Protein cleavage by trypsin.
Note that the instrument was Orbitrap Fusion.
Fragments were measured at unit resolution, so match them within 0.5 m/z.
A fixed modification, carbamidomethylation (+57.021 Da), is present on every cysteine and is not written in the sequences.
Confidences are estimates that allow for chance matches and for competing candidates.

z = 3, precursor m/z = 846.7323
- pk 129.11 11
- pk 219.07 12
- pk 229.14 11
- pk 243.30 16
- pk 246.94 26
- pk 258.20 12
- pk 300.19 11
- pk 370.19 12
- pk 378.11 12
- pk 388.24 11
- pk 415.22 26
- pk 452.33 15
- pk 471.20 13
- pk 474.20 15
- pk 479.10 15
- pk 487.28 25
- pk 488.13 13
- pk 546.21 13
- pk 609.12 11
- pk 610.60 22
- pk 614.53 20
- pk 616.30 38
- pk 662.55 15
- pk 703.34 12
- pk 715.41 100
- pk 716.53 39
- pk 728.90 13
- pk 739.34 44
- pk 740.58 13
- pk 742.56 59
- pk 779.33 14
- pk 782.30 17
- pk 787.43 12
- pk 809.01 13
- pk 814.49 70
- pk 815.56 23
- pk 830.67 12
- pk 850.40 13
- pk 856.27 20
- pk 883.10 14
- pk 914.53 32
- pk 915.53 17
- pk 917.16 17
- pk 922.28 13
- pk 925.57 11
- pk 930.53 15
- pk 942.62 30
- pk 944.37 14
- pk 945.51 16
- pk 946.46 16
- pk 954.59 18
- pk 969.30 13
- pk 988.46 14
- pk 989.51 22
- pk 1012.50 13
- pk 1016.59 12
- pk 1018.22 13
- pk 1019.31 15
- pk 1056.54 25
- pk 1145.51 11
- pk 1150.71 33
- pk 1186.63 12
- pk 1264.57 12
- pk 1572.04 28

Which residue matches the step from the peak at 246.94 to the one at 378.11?
With a residue mass of 131.04, methionine (M) matches the gap of 131.17.

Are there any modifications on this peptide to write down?
None.

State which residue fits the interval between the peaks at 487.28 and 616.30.
The spacing of 129.02 matches glutamate (E), whose residue mass is 129.04.

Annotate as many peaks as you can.
219.07 -> a2+, 229.14 -> b2-H2O+, 246.94 -> b2+, 370.19 -> y3-H2O+, 378.11 -> b3+, 388.24 -> y3+, 487.28 -> y4+, 546.21 -> b5-H2O+, 616.30 -> y5+, 715.41 -> y6+, 716.53 -> y6+ isotope, 728.90 -> y13-H2O++, 814.49 -> y7+, 815.56 -> y7+ isotope, 850.40 -> y15++, 925.57 -> y8-NH3+, 930.53 -> y16++, 942.62 -> y8+, 988.46 -> y17++, 1056.54 -> y9+, 1186.63 -> y10-NH3+, 1264.57 -> b11+

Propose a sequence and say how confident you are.
MDMSVDCKPAEAFNQVVEVNVR
How sure: 0.99
Close rivals: n/a

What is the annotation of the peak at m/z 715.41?
Peak at m/z 715.41, assigned y6+: the last 6 residues (VEVNVR), charge 1+.

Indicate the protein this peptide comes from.
Amine oxidase [copper-containing] zeta, peroxisomal (CuAOzeta, Q8L866), residues 554 to 575 (other genes whose proteins hold it: 1).

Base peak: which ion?
The ion observed at m/z 715.41 is y6+. It represents the last 6 residues (VEVNVR), charge 1+.

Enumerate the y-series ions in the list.
y3, y4, y5, y6, y7, y8, y9, y15, y16 and y17.